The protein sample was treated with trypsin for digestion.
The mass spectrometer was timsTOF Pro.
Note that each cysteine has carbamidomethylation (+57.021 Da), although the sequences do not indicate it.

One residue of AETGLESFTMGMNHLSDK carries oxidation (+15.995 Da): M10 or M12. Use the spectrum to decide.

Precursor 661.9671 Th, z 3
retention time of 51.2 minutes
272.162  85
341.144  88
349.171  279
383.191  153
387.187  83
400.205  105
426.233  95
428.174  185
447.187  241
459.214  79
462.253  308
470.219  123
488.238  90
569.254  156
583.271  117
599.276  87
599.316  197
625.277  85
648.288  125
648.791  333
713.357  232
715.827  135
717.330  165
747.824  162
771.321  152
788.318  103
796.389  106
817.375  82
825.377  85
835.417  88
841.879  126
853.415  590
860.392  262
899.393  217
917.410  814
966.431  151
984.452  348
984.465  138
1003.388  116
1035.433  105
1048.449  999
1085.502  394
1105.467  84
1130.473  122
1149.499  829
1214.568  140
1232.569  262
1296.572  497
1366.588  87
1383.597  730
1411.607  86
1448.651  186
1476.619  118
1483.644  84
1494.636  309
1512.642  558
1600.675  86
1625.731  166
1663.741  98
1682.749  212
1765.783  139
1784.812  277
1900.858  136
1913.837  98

y8++ at 459.214, y7 at 860.392 and y8 at 917.410 can be explained by M12 but not by M10. The position is M12, as in AETGLESFTMGM[Oxidation]NHLSDK.

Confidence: very strong
Peak annotations: 1048.449 [y9], 1149.499 [y10], 917.410 [y8], 1383.597 [y12], 853.415 [y8-CH4SO], 1512.642 [y13], 1296.572 [y11], 1085.502 [y10-CH4SO], 984.452 [y9-CH4SO], 648.791 [y11++], 1494.636 [y13-H2O], 462.253 [y4], 349.171 [y3], 860.392 [y7], 1232.569 [y11-CH4SO], 713.357 [y6], 899.393 [y8-H2O], 1682.749 [y15], 599.316 [y5], 1448.651 [y13-CH4SO], 1625.731 [y14], 747.824 [y13-H2O++], 1765.783 [y16-H2O], 841.879 [y15++], 583.271 [b6-H2O], 796.389 [y7-CH4SO], 341.144 [b4-H2O], 1366.588 [y12-NH3], 272.162 [internal-TGL], 387.187 [internal-GLES], 817.375 [b8-H2O], 459.214 [y8++]